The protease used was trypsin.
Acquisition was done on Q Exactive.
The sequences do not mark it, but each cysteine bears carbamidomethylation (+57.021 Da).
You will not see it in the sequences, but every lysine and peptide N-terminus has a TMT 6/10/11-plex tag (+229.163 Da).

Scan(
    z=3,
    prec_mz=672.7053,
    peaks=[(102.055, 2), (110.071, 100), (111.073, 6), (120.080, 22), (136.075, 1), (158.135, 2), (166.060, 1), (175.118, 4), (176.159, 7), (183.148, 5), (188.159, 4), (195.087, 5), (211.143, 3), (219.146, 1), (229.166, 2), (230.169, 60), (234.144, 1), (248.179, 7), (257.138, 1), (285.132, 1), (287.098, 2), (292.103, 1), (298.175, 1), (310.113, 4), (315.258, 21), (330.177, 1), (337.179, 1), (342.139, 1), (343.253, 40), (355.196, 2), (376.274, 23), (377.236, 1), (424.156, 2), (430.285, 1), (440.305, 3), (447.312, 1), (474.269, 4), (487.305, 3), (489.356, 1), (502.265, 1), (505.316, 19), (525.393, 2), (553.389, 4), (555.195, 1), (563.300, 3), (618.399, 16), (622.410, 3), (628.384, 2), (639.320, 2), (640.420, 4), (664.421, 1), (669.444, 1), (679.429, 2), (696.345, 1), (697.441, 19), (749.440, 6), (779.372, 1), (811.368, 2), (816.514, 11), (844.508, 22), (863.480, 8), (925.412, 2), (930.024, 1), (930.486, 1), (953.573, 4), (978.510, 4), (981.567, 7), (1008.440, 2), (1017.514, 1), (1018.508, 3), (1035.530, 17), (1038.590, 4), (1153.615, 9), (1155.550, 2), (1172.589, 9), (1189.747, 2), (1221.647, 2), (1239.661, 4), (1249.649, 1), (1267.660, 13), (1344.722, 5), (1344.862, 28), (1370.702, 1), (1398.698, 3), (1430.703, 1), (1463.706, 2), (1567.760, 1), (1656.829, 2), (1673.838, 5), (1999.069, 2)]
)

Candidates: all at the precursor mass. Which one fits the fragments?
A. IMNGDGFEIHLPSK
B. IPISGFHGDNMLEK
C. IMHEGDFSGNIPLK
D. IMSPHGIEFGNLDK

IPISGFHGDNMLEK, option B. Match counts for b and y ions: 3 for A, 21 for B, 5 for C and 4 for D.

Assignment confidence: 99%
Matched peaks:
102.055 → imm. E
110.071 → imm. H
111.073 → imm. H 13C
120.080 → imm. F
183.148 → int. PI-CO
195.087 → int. HG
211.143 → int. PI
230.169 → tag ion
257.138 → int. FH-CO
285.132 → int. FH
287.098 → int. GDN
298.175 → int. PIS
310.113 → int. HGD
315.258 → a1
343.253 → b1
355.196 → int. PISG
376.274 → y1
424.156 → int. HGDN
440.305 → b2
487.305 → y2-H2O
502.265 → int. PISGF
505.316 → y2
525.393 → a3
553.389 → b3
618.399 → y3
622.410 → b4-H2O
639.320 → int. PISGFH
640.420 → b4
669.444 → a5
679.429 → b5-H2O
697.441 → b5
749.440 → y4
816.514 → a6
844.508 → b6
863.480 → y5
953.573 → a7
978.510 → y6
981.567 → b7
1017.514 → y7-H2O
1018.508 → y7-NH3
1035.530 → y7
1038.590 → b8
1153.615 → b9
1172.589 → y8
1239.661 → a10
1249.649 → b10-H2O
1267.660 → b10
1370.702 → a11
1398.698 → b11
1463.706 → y11
1656.829 → y13-NH3
1673.838 → y13